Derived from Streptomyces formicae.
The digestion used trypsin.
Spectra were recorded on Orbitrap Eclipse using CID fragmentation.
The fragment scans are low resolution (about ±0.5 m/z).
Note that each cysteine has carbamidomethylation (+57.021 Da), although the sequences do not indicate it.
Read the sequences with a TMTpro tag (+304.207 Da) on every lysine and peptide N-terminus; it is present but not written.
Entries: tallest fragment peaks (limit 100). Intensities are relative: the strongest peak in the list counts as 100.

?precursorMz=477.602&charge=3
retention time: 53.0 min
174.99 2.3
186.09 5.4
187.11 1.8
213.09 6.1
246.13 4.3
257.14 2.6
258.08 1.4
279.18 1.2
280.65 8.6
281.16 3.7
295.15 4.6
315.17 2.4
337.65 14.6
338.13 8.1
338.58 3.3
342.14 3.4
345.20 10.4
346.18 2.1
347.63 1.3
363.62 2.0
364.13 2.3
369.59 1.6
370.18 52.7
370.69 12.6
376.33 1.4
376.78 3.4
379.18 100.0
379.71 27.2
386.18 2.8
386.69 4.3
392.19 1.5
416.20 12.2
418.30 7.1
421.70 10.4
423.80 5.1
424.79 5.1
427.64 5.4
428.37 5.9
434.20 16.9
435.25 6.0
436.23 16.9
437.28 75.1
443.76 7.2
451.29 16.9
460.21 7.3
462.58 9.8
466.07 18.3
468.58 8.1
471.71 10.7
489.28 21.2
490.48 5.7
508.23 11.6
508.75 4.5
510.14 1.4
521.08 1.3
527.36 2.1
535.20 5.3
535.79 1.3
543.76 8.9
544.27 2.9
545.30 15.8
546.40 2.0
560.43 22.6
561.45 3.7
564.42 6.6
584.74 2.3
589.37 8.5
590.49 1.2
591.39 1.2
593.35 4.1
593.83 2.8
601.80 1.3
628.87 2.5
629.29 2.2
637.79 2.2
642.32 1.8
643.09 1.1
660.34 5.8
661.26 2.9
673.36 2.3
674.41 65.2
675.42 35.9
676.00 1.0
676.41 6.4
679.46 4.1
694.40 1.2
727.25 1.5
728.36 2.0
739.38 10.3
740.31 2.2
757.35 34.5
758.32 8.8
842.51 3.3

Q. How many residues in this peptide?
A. Peptide length = 11 residues.

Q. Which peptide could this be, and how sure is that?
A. LAANPDEAVAR
Probability: 99%
Not ruled out: -

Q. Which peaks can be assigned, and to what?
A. {"246.13": "y2", "280.65": "b3^2", "337.65": "b4^2", "345.20": "y3", "370.18": "y7-H2O^2", "379.18": "y7^2", "386.18": "b5^2", "416.20": "y4", "418.30": "b1", "436.23": "y8^2", "443.76": "b6^2", "489.28": "b2", "508.23": "b7^2", "543.76": "b8^2", "545.30": "y5", "546.40": "y5 iso1", "560.43": "b3", "561.45": "b3 iso1", "593.35": "b9^2", "628.87": "b10^2", "660.34": "y6", "661.26": "y6 iso1", "674.41": "b4", "675.42": "b4 iso1", "739.38": "y7-H2O", "757.35": "y7", "758.32": "y7 iso1"}

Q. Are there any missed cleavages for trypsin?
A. It has none.

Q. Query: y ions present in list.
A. y2, y3, y4, y5, y6, y7 and y8.